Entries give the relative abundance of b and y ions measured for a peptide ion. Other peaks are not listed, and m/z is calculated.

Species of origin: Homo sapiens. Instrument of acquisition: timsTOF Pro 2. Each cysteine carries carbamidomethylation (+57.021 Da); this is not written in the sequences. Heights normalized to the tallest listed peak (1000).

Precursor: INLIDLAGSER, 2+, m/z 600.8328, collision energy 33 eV
228.134 = 408 (b2); 341.218 = 630 (b3); 391.194 = 467 (y3); 448.215 = 777 (y4); 454.302 = 535 (b4); 519.252 = 641 (y5); 569.329 = 247 (b5); 632.336 = 666 (y6); 747.363 = 1000 (y7); 753.451 = 247 (b7);
810.472 = 345 (b8); 860.447 = 940 (y8); 973.531 = 674 (y9); 1087.574 = 323 (y10)

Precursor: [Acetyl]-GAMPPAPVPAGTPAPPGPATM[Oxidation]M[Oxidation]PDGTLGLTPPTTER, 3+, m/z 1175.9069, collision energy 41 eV
506.257 = 204 (y4); 603.310 = 398 (y5); 700.362 = 1000 (y6); 727.878 = 220 (y14++); 801.396 = 366 (y15++); 801.410 = 456 (y7); 925.437 = 259 (y17++); 971.516 = 288 (y9); 1084.600 = 243 (y10); 1135.046 = 267 (y22++);
1170.564 = 479 (y23++); 1185.647 = 293 (y11); 1219.091 = 220 (y24++); 1242.669 = 241 (y12); 1298.125 = 215 (y26++); 1357.696 = 217 (y13); 1382.170 = 382 (y28++); 1454.749 = 204 (y14); 1480.231 = 191 (y30++); 1612.802 = 215 (y33++)

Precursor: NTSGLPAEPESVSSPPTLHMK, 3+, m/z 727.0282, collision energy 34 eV
216.098 = 625 (b2); 360.151 = 676 (b4); 412.228 = 634 (y7++); 415.212 = 519 (y3); 473.235 = 759 (b5); 528.296 = 472 (y4); 629.344 = 560 (y5); 705.358 = 856 (y13++); 726.397 = 431 (y6); 769.880 = 366 (y14++);
770.368 = 204 (b8); 805.398 = 1000 (y15++); 823.449 = 634 (y7); 853.925 = 667 (y16++); 867.421 = 532 (b9); 910.467 = 648 (y17++); 910.482 = 718 (y8); 982.493 = 653 (y19++); 997.514 = 481 (y9); 1183.614 = 287 (y11)

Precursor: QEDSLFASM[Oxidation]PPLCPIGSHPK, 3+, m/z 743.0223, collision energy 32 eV
573.251 = 786 (b5); 601.821 = 979 (y11++); 718.855 = 993 (y13++); 720.320 = 642 (b6); 735.415 = 297 (y7); 754.373 = 1000 (y14++); 827.908 = 973 (y15++); 1105.582 = 828 (y10); 1202.635 = 979 (y11)

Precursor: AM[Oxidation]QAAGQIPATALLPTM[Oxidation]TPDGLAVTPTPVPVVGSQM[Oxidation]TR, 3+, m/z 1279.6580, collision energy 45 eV
695.314 = 1000 (y6); 787.377 = 787 (b8); 792.924 = 967 (y15++); 990.504 = 910 (y9); 1019.536 = 967 (y20++); 1070.059 = 902 (y21++); 1525.799 = 902 (y30++)